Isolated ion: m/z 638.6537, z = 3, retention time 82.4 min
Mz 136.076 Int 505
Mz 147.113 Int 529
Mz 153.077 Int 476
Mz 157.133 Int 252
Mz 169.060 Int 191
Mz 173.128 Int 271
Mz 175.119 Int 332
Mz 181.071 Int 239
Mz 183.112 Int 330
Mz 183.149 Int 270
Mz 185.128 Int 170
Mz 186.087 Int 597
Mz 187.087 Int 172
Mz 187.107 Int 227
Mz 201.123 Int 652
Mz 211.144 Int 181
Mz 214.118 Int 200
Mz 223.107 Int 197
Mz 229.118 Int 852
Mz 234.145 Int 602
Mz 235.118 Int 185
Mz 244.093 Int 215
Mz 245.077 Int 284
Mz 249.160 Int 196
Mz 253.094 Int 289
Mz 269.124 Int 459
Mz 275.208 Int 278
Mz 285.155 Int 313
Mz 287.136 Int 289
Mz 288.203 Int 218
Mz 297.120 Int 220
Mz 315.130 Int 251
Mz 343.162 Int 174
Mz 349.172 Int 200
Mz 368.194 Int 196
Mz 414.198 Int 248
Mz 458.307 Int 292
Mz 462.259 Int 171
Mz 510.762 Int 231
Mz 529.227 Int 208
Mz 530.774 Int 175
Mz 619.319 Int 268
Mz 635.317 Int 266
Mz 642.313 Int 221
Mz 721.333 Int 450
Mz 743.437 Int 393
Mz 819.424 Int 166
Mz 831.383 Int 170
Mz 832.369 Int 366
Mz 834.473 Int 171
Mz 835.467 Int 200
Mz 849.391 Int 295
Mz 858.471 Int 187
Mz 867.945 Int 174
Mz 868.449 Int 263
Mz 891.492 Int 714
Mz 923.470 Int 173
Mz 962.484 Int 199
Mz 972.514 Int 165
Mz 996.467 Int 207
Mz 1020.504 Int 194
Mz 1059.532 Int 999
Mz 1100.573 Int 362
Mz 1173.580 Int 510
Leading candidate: LDVENAVNPLQSDEDKK, probability 99%
Molecular formula: C80H132N22O32 | Share of listed intensity explained: 36% | Backbone bonds with an ion: 9 of 16 | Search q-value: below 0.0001 | Order taken from the database: L1-D2, V3-A6, S12-D15
Explained peaks:
| m/z | ion |
|---|---|
| 1059.532 | y9 |
| 229.118 | b2 |
| 201.123 | a2 |
| 147.113 | y1 |
| 1173.580 | y10 |
| 721.333 | y6 |
| 832.369 | y7-NH3 |
| 285.155 | int NAV |
| 849.391 | y7 |
| 275.208 | y2 |
| 315.130 | int ENA |
| 414.198 | int VENA |
| 187.107 | y3-NH3^2+ |
| 642.313 | b6 |
| 297.120 | int ENA-H2O |
| 962.484 | y8 |
| 343.162 | int VEN |
| 831.383 | y7-H2O |

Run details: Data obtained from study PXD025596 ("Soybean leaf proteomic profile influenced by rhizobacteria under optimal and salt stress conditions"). Organism(s): Glycine max. Soybean seeds were inoculated with the rhizobacteria Rhizobium sp. SL42, Hydrogenophaga sp. SL48, or both, with or without Bradyrhizobium japonicum, and grown under optimal or 150 mM NaCl conditions. Leaf proteomes were compared between inoculated and control plants to study growth promotion and salt stress responses. Proteins were cut into peptides with trypsin. Tandem mass spectra were obtained on Q Exactive HF.